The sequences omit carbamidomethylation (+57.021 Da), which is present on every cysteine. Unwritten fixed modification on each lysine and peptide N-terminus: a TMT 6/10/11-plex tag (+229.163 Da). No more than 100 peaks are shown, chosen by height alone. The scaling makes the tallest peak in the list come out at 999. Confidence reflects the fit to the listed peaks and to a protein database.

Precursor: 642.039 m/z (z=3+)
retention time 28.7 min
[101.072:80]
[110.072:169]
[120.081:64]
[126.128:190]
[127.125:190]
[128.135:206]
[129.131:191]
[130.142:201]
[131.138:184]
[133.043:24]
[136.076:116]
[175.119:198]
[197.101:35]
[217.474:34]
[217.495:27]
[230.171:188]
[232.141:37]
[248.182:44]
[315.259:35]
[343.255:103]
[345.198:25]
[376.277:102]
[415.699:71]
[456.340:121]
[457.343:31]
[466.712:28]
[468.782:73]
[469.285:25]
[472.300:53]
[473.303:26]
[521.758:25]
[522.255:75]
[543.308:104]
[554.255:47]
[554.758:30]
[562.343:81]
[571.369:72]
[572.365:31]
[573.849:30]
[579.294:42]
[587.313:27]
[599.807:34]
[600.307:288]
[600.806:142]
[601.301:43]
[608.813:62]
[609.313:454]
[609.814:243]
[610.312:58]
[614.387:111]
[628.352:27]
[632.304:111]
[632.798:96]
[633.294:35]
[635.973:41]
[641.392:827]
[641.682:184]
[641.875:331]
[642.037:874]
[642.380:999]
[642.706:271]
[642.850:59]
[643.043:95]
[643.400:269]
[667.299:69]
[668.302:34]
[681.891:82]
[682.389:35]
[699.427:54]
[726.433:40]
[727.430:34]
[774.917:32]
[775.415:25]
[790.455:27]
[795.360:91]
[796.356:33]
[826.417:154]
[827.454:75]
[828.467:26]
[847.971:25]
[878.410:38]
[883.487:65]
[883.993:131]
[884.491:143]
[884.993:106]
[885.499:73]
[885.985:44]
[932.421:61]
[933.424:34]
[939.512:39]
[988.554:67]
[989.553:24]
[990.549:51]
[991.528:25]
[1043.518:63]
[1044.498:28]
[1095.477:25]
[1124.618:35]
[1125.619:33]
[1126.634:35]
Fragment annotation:
precursor+++ 642.037
reporter 128.135
reporter 130.142
reporter 129.131
reporter 126.128
reporter 127.125
tag ion 230.171
reporter 131.138
imm. Y 136.076
y1 376.277
b8++ 681.891
y3 562.343
b4++ 468.782
y7 988.554
b3 579.294
b8++ 13C 682.389
b10++ 774.917
b6++ 573.849
y10++ 790.455
b4++ 13C 469.285
b1 345.198
b10++ 13C 775.415
y7 13C 989.553
Leading candidate: DAYKPITDADK
ID confidence: 90%
Modified residues: only the fixed ones
Chemical formula: C78[13C]12H145N16[15N]3O26
Measured neutral mass: 1923.095 Da

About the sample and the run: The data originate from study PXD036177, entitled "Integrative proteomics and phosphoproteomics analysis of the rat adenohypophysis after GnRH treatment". The sample is from Rattus norvegicus. The protease here was trypsin. Fragmentation: HCD; instrument: Q Exactive HF.